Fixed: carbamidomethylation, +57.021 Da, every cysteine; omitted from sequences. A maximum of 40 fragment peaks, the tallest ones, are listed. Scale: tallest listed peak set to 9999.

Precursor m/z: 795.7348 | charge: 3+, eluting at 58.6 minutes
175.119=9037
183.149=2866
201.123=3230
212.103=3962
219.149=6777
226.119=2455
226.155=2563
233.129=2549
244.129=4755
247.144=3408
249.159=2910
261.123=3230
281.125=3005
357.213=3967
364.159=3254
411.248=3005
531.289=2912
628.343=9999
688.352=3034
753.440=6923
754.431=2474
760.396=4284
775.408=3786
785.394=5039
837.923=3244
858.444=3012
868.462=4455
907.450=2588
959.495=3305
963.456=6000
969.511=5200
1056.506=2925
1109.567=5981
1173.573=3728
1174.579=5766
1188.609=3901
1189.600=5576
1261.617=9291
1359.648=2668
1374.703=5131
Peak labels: 175.119 y1; 411.248 y3; 753.440 y7; 868.462 y8; 969.511 y9; 1173.573 y11; 1359.648 y13; 785.394 y15^2; 212.103 b2; 1056.506 b21^2; 1109.567 y11-CH4SO; 281.125 b3-H2O; 226.119 internal-SVG-H2O; 244.129 internal-SVG; 357.213 internal-ISVG
Call: NPSTPYVGPISVGM[Oxidation]TDGATIHVR
Estimated probability: 90%
Runners-up: none in contention
Formula: C103H165N29O34S
Calculated monoisotopic mass: 2384.1794 Da
Mass error: +1.3 ppm
Cleavages seen: 10 of 22
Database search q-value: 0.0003
Protein's organism: Dreissena polymorpha
Order not shown by the fragments: N1-P2, S3-G8, P9-I10, S11-V12, G13-M14, G17-I20

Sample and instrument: The origin of the sample is Dreissena polymorpha. Proteins were subjected to digestion with trypsin. For these measurements the instrument was Q Exactive HF.